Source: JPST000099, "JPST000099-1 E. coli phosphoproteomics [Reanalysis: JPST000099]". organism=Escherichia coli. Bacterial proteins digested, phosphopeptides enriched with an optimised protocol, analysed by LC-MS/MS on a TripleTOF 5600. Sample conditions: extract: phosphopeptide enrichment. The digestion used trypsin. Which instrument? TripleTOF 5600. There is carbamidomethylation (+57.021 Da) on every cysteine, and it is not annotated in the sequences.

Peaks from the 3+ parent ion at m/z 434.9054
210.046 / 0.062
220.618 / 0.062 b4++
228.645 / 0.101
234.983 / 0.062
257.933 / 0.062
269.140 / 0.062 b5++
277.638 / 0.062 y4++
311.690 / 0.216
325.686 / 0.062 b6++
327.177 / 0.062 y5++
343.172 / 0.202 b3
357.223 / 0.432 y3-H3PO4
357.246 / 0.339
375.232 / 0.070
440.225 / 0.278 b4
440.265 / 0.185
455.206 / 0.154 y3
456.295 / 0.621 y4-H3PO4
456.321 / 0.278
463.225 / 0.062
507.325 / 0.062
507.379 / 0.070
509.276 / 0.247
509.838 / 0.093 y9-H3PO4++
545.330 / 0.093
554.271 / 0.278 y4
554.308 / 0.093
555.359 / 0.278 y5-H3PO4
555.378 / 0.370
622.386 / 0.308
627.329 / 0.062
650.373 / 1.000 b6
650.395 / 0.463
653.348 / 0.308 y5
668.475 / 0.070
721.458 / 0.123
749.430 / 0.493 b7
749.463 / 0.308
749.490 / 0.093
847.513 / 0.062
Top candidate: DARPPLVVIS[Phospho]R [0.99]
PTMs: phosphorylation on S10
Calculated mass: 1301.6857 Da
Precursor error: +6.7 ppm
Matched intensity: 54%
Protein: 3'(2'),5'-bisphosphate nucleotidase CysQ (cysQ, Q8XCG6)
Organism: Escherichia coli
Precursor neutral mass: 1301.694 Da
Stretches of unproven order: D1-R3, I9-R11